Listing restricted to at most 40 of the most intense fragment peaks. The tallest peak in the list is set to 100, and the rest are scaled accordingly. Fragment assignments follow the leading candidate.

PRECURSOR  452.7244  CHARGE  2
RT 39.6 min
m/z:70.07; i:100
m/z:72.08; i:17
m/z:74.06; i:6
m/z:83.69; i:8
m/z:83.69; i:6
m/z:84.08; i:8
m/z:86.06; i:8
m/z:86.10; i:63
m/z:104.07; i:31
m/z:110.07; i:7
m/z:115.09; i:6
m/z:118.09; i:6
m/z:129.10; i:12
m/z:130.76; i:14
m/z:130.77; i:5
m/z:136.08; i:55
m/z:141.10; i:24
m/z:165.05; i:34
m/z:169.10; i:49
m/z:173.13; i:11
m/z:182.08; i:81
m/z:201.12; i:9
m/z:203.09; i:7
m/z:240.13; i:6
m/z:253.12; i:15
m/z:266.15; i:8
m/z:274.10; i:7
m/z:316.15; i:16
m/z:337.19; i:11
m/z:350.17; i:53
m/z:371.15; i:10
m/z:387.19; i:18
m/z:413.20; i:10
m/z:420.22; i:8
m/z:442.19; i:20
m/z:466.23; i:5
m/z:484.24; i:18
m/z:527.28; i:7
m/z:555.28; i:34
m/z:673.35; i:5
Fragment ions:
ion	m/z
y_1	182.08
y_2	253.12
y_3	350.17
b_2	201.12
b_3	316.15
b_4	387.19
b_5	484.24
b_6	555.28
b_5-18	466.23
a_2	173.13
a_6	527.28
internal AP-28	141.10
internal AP	169.10
internal APA	240.13
internal PAP	266.15
internal SDA	274.10
internal APAP	337.19
internal SDAP	371.15
imm(P)	70.07
imm(L/I)	86.10
imm(Y)	136.08
Candidates:
1) ISDAPAPAY (99%)
Modified residues: none
Formula: C41H61N9O14
Calculated mass: 903.4338 Da
Mass error: +0.5 ppm
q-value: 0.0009
Precursor neutral mass: 903.434 Da
Residues the ladder does not order: I1-S2

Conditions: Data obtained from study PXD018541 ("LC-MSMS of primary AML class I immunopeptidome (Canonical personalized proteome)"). Sample organism: Homo sapiens. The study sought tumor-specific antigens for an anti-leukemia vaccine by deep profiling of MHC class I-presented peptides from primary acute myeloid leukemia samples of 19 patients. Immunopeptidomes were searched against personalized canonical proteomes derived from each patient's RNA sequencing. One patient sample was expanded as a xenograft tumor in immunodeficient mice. Sample details: material: leukemic blasts; clinical group: acute myeloid leukemia; extract: MHC class I peptides. No digest: the peptides were measured without adding a protease. Data acquired on Q Exactive HF.